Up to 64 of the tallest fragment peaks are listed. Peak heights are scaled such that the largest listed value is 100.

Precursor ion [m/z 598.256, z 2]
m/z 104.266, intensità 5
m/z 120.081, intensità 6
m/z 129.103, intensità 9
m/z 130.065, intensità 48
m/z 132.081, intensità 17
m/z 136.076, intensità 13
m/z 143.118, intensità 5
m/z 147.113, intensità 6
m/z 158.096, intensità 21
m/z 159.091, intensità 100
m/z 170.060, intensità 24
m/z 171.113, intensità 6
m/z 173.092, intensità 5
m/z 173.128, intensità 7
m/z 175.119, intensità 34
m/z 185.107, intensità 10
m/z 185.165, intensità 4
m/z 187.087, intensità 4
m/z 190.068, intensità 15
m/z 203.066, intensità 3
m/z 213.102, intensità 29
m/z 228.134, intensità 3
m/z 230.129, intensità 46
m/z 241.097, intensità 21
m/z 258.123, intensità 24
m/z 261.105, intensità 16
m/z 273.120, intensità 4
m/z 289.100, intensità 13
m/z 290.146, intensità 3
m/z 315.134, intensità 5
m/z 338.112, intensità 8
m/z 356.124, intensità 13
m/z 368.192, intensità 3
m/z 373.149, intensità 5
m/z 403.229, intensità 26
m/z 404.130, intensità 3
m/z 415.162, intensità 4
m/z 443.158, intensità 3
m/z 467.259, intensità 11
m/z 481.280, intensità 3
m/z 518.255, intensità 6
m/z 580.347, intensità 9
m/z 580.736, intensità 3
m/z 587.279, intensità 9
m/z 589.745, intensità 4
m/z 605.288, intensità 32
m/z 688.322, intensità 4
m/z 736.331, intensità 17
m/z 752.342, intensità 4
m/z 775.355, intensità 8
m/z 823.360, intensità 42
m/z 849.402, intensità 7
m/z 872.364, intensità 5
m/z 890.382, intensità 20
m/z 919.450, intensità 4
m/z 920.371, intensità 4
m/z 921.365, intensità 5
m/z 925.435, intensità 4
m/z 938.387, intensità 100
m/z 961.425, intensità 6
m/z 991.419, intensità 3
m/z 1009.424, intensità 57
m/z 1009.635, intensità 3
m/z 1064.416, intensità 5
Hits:
1) WADSMSDIDR: 0.99
Mods: none | Elemental formula: C49H74N14O19S | Share of listed intensity explained: 55% | Bonds covered: 9 of 9 | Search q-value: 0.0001 | Residues the ladder does not order: none
Peak annotations: 175.119 = y1, 290.146 = y2, 403.229 = y3, 518.255 = y4, 605.288 = y5, 736.331 = y6, 823.360 = y7, 938.387 = y8, 1009.424 = y9, 258.123 = b2, 373.149 = b3, 273.120 = y2-NH3, 587.279 = y5-H2O, 920.371 = y8-H2O, 921.365 = y8-NH3, 991.419 = y9-H2O, 230.129 = a2, 589.745 = p-NH3 2+, 203.066 = internal-DS, 159.091 = immonium W

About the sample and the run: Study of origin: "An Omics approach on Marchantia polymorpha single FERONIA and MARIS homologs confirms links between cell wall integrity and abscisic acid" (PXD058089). Derived from Marchantia polymorpha. Recorded for this sample: run type: fraction series; material: thallus with rhizoids; pooled conditions: Tak-1, Tak-2, Mpfer-1, Mpmri-1; extract: strong cation exchange fractionation; fraction: SCX fraction 5. Peptides were produced with trypsin as the protease. Acquired on Q Exactive Plus with HCD.